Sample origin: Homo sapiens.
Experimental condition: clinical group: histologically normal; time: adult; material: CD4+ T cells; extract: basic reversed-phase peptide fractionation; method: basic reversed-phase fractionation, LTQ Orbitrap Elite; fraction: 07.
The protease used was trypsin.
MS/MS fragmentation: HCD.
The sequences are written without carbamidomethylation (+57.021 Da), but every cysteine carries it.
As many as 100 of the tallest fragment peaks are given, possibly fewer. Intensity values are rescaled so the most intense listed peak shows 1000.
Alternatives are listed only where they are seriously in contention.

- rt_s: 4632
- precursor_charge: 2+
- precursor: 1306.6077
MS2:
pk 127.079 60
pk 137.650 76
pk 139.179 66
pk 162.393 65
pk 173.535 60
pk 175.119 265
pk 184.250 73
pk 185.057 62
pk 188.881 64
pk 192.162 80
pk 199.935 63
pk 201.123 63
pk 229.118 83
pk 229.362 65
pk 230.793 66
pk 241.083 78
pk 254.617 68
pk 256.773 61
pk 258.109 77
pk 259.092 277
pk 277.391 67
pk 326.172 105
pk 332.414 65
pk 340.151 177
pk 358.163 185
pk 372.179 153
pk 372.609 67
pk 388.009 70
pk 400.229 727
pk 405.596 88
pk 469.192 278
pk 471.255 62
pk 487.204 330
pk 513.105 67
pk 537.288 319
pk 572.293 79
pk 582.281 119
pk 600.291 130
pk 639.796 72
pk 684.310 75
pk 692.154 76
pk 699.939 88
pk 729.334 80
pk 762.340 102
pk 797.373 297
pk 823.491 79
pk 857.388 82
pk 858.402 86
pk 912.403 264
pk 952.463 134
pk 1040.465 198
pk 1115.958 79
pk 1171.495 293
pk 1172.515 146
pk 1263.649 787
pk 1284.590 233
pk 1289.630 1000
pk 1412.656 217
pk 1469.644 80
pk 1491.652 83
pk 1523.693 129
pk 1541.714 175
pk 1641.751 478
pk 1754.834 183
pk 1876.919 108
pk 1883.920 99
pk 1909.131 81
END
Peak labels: 175.12 (y1+), 201.12 (a2+), 229.12 (b2+), 241.08 (int EE-H2O), 258.11 (int EQ), 259.09 (int EE), 340.15 (b3-H2O+), 358.16 (b3+), 372.18 (int EEL), 400.23 (y3+), 469.19 (b4-H2O+), 471.26 (int QLTQ), 487.20 (b4+), 537.29 (y4+), 572.29 (a5+), 582.28 (b5-H2O+), 600.29 (b5+), 729.33 (b6+), 762.34 (y12-NH3++), 797.37 (y6+), 857.39 (b7+), 912.40 (y7+), 952.46 (b8-H2O+), 1040.47 (y8+), 1171.50 (y9+), 1284.59 (y10+), 1412.66 (y11+), 1523.69 (y12-NH3+), 1641.75 (y13+), 1754.83 (y14+)
Plausible peptides:
* EVEELEQLTQQLMQDMEHPQR at M+1 | 90%
Mods: none | Calculated mass: 2610.2054 Da | Source protein: Zyxin (ZYX, Q15942) | Protein's organism: Homo sapiens | Neutral mass: 2611.201 Da (M+1 peak) | Residues whose order the peaks leave open: E1-V2, T9-Q10, M16-E17, P19-Q20